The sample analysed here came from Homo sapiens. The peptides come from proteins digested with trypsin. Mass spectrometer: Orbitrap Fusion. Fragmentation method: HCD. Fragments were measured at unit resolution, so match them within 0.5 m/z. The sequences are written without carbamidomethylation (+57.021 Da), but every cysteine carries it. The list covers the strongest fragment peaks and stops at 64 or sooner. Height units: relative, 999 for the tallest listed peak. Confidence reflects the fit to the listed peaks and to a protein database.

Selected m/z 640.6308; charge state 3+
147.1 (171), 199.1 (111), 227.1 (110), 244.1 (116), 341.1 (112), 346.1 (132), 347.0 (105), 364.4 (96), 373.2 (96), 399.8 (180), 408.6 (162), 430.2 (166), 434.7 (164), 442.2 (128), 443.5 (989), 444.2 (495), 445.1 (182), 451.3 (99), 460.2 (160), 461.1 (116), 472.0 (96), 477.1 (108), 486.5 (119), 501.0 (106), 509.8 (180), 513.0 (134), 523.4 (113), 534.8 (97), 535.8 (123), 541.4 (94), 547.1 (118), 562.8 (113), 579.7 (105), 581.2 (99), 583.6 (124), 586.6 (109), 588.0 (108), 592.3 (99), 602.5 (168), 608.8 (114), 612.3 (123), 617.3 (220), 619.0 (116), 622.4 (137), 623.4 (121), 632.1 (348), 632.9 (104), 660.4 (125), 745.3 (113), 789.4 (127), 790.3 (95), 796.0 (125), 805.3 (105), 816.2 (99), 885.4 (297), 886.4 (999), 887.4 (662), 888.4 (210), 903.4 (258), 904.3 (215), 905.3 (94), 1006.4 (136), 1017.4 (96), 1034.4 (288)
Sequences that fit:
#1 ERN(+0.98)TDQASMPENTVAQK [0.80]
#2 ERNTDQ(+0.98)ASMPENTVAQK [0.15]
The peaks do not settle the modification site.
Taxon: Homo sapiens
Neutral mass: 1918.871 Da
Ions assigned for the leading candidate: y1 (147.1), y3 (346.1), y6 (660.4), y7 (789.4), y8 (886.4), y8(2+) (443.5), y9 (1017.4), b5 (617.3), b6 (745.3), b7 (816.2), b8 (903.4), b9 (1034.4), a3 or b6(2+) (373.2)